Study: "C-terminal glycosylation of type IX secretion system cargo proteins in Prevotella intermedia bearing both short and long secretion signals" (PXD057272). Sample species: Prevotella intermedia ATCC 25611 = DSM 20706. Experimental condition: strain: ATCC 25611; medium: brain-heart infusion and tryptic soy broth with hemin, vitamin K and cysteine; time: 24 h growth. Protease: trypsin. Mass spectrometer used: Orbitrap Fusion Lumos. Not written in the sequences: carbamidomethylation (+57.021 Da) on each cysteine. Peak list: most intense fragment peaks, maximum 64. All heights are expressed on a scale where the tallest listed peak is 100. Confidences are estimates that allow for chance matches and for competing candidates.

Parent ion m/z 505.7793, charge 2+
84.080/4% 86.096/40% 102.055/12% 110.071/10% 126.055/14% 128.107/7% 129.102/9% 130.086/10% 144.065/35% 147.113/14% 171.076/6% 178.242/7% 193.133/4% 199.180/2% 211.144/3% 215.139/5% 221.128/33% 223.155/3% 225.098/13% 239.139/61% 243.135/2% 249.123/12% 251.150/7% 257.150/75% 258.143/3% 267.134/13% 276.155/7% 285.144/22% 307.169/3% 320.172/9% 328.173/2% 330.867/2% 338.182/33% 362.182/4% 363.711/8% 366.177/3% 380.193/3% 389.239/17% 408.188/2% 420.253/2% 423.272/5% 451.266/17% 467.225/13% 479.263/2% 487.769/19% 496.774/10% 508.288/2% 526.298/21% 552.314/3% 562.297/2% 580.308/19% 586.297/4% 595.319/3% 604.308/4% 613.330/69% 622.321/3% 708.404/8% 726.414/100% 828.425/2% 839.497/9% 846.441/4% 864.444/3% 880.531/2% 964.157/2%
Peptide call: (ac)-EIISHLEK (medium, 80%)
Neutral mass: 1009.544 Da
Fragment annotation: imm. K-NH3 84.080 | imm. L/I 86.096 | imm. E 102.055 | imm. H 110.071 | y1-H2O 129.102 | y1-NH3 130.086 | a1 144.065 | y1 147.113 | internal LE-CO 215.139 | internal HL-CO 223.155 | internal SH 225.098 | internal LE 243.135 | internal HL 251.150 | a2 257.150 | y2-H2O 258.143 | b2-H2O 267.134 | y2 276.155 | b2 285.144 | y5^2 307.169 | internal ISH-H2O 320.172 | internal ISH 338.182 | internal HLE-H2O 362.182 | y6^2 363.711 | internal HLE 380.193 | y3 389.239 | y7^2 420.253 | internal IISH 451.266 | internal SHLE 467.225 | p-H2O^2 496.774 | y4-H2O 508.288 | y4 526.298 | y5-H2O 595.319 | b5-H2O 604.308 | y5 613.330 | b5 622.321 | y6-H2O 708.404 | y6 726.414 | y7 839.497 | b7-H2O 846.441 | b7 864.444